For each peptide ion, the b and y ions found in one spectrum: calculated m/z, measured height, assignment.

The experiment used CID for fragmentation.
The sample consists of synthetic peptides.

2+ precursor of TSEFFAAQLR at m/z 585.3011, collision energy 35
175.119[4] <y1>
189.087[7] <b2>
288.203[25] <y2>
318.130[13] <b3>
353.206[3] <y6++>
416.262[40] <y3>
426.740[2] <y7++>
465.198[31] <b4>
487.299[66] <y4>
491.261[14] <y8++>
534.777[6] <y9++>
558.336[91] <y5>
612.266[24] <b5>
683.304[25] <b6>
705.404[100] <y6>
754.341[20] <b7>
852.473[64] <y7>
882.399[17] <b8>
981.515[31] <y8>
995.483[16] <b9>
1068.547[1] <y9>

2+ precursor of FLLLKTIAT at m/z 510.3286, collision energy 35
191.103[4] <y2>
261.160[37] <b2>
304.187[1] <y3>
374.244[19] <b3>
380.252[4] <y7++>
405.234[5] <y4>
415.281[3] <b7++>
436.794[9] <y8++>
450.799[14] <b8++>
487.328[23] <b4>
533.329[20] <y5>
615.423[3] <b5>
646.413[36] <y6>
716.471[3] <b6>
759.497[100] <y7>
829.555[11] <b7>
872.582[2] <y8>
900.592[30] <b8>

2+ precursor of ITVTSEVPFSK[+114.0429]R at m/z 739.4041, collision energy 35
415.255[2] <b4>
417.257[4] <y2>
504.289[4] <y3>
532.280[1] <y8++>
582.804[4] <y9++>
631.330[5] <b6>
632.338[11] <y10++>
651.357[3] <y4>
682.862[6] <y11++>
730.398[10] <b7>
748.410[100] <y5>
847.478[23] <y6>
976.521[10] <y7>
1063.553[12] <y8>
1164.601[8] <y9>
1263.669[1] <y10>
1303.689[1] <b11>

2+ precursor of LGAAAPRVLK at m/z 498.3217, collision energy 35
147.113[3] <y1>
171.113[12] <b2>
242.150[20] <b3>
260.197[3] <y2>
306.713[3] <y5++>
313.187[11] <b4>
342.232[5] <y6++>
359.265[2] <y3>
368.727[3] <b8++>
377.750[17] <y7++>
384.224[15] <b5>
413.269[51] <y8++>
425.269[2] <b9++>
441.780[62] <y9++>
481.277[7] <b6>
515.366[2] <y4>
612.419[100] <y5>
637.378[3] <b7>
683.456[46] <y6>
736.446[10] <b8>
754.493[24] <y7>
825.531[8] <y8>
849.531[25] <b9>
882.552[9] <y9>

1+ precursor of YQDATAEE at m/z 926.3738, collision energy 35
292.129[5] <b2>
348.140[2] <y3>
407.156[8] <b3>
449.188[8] <y4>
478.193[11] <b4>
520.225[7] <y5>
579.241[20] <b5>
635.252[17] <y6>
650.278[55] <b6>
763.310[3] <y7>
779.321[100] <b7>

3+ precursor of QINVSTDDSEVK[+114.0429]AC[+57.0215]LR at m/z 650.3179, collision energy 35
224.620[2] <y3++>
242.150[2] <b2>
288.203[2] <y2>
356.193[1] <b3>
381.208[9] <y5++>
430.742[10] <y6++>
448.234[9] <y3>
455.261[2] <b4>
495.263[1] <y7++>
519.271[20] <y4>
538.779[8] <y8++>
596.293[6] <y9++>
704.330[12] <y11++>
715.842[1] <b12++>
747.846[100] <y12++>
761.409[12] <y5>
797.380[10] <y13++>
854.402[41] <y14++>
860.477[7] <y6>
873.395[2] <b8>

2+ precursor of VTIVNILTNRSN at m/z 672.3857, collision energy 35
201.123[1] <b2>
220.093[12] <y2>
314.207[10] <b3>
376.194[20] <y3>
409.230[4] <y7++>
413.276[22] <b4>
466.251[2] <y8++>
490.237[51] <y4>
515.786[5] <y9++>
527.319[9] <b5>
562.843[42] <b10++>
572.328[23] <y10++>
591.284[97] <y5>
606.359[61] <b11++>
622.852[32] <y11++>
640.403[61] <b6>
704.369[100] <y6>
753.487[31] <b7>
817.453[25] <y7>
854.535[6] <b8>
931.496[74] <y8>
968.578[11] <b9>
1030.564[23] <y9>
1124.679[52] <b10>
1143.648[9] <y10>
1211.711[9] <b11>